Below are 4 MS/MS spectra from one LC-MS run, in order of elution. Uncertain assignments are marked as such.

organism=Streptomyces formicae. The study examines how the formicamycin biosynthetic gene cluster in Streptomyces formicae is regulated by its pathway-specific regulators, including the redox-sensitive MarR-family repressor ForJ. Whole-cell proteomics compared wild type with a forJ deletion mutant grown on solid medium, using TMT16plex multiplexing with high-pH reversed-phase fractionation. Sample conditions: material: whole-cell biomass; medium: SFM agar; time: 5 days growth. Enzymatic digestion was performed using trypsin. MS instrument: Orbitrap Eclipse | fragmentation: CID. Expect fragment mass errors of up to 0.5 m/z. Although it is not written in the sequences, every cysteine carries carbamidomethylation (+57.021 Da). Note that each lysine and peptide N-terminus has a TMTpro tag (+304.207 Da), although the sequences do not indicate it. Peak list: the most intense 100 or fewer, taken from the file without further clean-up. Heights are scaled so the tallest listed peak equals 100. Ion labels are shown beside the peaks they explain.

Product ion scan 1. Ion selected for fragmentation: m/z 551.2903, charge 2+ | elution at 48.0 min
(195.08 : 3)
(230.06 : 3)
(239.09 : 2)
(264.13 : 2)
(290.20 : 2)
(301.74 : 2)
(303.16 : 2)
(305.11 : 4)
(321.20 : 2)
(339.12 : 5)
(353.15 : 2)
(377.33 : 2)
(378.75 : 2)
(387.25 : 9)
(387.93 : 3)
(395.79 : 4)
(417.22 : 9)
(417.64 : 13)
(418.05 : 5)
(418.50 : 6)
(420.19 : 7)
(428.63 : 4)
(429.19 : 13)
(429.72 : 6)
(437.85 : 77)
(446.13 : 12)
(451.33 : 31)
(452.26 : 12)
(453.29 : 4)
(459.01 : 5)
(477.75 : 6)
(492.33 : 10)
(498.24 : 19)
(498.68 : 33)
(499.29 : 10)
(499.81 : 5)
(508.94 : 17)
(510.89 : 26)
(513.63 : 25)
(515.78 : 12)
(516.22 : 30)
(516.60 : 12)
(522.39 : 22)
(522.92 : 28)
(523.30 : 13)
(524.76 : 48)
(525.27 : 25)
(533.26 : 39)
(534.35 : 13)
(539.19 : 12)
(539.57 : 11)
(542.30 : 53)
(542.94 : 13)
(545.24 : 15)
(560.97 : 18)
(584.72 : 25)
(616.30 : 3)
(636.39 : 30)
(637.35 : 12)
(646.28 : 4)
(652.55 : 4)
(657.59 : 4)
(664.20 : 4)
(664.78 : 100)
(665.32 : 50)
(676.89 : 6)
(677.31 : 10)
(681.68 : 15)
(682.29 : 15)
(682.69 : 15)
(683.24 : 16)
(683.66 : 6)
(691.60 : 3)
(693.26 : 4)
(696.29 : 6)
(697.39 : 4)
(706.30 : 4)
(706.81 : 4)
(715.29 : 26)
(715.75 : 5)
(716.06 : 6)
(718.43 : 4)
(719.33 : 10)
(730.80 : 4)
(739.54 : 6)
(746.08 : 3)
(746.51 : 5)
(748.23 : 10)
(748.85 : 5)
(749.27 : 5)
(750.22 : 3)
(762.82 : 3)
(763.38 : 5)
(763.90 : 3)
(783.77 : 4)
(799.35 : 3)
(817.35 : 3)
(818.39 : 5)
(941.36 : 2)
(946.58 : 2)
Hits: no reliable match
Observed mass: 1100.566 Da

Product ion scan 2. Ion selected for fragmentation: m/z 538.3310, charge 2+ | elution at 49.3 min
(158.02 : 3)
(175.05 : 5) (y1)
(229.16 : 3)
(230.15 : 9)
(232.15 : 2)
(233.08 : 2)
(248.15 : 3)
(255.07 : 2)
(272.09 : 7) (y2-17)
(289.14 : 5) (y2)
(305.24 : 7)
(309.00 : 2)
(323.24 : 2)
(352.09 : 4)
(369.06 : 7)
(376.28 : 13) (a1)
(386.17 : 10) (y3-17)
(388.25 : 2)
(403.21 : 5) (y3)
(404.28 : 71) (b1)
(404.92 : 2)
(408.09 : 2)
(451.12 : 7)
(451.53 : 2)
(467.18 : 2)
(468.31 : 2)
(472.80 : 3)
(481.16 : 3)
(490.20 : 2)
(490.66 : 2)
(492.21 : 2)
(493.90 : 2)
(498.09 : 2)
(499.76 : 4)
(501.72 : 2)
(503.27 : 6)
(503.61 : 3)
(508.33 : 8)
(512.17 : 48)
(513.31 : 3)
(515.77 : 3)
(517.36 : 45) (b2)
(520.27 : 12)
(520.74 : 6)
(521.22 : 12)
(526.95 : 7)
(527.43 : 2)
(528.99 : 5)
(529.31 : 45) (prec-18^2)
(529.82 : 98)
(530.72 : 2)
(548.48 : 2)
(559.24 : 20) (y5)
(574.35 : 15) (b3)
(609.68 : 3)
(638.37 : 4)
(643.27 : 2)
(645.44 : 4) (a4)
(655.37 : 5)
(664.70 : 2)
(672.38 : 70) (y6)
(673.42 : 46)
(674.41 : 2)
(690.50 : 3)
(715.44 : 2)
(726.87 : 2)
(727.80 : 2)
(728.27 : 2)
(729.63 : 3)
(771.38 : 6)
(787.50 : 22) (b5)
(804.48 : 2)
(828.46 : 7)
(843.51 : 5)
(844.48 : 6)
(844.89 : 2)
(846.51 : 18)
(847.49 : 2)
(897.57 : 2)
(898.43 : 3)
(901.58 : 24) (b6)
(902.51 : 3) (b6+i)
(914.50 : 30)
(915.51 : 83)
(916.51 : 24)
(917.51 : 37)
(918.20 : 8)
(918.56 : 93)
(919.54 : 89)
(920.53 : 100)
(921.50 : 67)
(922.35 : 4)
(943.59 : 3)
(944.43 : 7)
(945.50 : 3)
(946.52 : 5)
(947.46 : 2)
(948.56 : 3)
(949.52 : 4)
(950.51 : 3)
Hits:
#1 VIGVNNR [75%]
Observed mass: 1074.647 Da

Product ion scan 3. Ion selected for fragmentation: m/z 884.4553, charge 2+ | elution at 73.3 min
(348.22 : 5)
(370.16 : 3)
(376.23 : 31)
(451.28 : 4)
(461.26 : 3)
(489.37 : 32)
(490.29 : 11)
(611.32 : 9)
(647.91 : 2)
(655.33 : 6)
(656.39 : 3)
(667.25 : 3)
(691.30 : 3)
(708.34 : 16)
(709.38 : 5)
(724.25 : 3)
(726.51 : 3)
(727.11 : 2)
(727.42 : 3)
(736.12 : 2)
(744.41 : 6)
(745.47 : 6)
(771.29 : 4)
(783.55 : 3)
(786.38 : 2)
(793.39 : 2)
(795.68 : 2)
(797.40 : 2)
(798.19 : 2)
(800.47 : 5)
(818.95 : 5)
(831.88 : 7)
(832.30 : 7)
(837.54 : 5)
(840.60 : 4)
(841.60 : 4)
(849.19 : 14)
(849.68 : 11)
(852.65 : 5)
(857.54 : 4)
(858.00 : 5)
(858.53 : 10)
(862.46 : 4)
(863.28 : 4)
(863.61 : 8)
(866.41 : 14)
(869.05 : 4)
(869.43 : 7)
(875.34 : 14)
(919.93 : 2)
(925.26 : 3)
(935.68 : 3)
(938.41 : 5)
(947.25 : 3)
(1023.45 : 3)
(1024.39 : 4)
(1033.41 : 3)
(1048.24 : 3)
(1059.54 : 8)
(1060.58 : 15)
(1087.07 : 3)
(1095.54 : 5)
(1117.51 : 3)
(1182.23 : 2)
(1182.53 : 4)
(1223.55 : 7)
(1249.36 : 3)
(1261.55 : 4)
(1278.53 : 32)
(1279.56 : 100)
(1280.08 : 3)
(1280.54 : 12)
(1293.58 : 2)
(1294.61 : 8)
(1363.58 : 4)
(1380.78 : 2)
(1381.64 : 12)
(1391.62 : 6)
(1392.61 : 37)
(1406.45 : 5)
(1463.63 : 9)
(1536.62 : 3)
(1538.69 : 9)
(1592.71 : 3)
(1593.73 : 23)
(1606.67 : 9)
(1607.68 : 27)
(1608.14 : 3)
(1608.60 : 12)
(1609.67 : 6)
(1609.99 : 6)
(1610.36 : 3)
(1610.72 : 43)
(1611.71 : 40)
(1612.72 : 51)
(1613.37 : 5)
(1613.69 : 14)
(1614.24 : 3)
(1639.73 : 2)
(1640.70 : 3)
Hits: unassigned
Observed mass: 1766.896 Da

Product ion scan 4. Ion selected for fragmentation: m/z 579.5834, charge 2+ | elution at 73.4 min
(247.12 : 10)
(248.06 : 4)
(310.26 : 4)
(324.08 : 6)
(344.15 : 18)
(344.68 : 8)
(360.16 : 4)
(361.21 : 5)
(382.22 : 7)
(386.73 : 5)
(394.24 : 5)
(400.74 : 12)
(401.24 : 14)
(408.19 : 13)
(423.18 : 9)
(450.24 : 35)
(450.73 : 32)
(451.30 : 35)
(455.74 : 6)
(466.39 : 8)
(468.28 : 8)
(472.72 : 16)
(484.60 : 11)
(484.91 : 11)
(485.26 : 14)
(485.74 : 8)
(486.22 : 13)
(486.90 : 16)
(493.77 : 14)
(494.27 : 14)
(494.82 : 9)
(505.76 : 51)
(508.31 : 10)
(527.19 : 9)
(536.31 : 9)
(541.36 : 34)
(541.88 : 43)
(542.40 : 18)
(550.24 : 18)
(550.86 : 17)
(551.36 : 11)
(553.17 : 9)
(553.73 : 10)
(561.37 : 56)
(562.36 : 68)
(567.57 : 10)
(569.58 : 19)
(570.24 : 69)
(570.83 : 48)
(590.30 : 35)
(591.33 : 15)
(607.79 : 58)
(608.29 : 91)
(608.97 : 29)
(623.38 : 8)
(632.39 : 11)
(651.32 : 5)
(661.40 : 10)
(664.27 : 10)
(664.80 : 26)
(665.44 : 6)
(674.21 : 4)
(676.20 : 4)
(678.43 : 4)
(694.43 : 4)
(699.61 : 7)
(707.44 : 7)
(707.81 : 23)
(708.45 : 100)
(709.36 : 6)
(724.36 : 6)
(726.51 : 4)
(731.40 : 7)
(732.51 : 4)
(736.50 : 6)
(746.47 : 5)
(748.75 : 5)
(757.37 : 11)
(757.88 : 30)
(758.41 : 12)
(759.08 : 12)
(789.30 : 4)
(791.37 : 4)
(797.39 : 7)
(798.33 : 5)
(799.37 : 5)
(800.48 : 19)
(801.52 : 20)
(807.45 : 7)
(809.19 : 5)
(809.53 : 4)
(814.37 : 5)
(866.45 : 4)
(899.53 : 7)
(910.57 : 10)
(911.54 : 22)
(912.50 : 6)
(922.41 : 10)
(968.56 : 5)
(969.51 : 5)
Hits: no confident match
Observed mass: 1157.152 Da